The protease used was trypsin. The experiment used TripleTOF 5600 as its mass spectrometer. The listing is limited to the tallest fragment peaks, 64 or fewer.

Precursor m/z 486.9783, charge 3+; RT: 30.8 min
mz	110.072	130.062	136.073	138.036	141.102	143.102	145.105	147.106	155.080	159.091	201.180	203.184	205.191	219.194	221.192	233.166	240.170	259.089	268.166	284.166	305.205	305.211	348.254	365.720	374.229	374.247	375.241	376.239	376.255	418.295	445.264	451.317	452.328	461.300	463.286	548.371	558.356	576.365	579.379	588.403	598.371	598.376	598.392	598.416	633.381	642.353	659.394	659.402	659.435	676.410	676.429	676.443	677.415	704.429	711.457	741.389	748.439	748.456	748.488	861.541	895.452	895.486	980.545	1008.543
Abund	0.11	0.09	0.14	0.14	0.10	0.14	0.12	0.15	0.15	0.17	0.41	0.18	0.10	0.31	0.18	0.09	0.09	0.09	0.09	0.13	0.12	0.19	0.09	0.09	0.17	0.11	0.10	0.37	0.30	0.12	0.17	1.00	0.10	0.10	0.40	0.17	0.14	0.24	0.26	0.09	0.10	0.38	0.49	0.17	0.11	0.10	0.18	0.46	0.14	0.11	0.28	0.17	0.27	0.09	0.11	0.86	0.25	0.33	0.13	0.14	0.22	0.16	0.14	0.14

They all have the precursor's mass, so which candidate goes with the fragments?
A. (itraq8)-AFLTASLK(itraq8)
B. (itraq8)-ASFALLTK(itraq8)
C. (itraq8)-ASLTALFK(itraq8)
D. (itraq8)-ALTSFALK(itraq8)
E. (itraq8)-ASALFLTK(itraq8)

C ((itraq8)-ASLTALFK(itraq8)).

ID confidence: secure, 99%
Fragment annotation:
348.25 a1+
376.26 b1+
445.26 b2-H2O+
451.32 y1+
463.29 b2+
548.37 a3+
558.36 b3-H2O+
576.37 b3+
598.39 y2+
659.40 b4-H2O+
677.42 b4+
711.46 y3+
748.46 b5+
861.54 b6+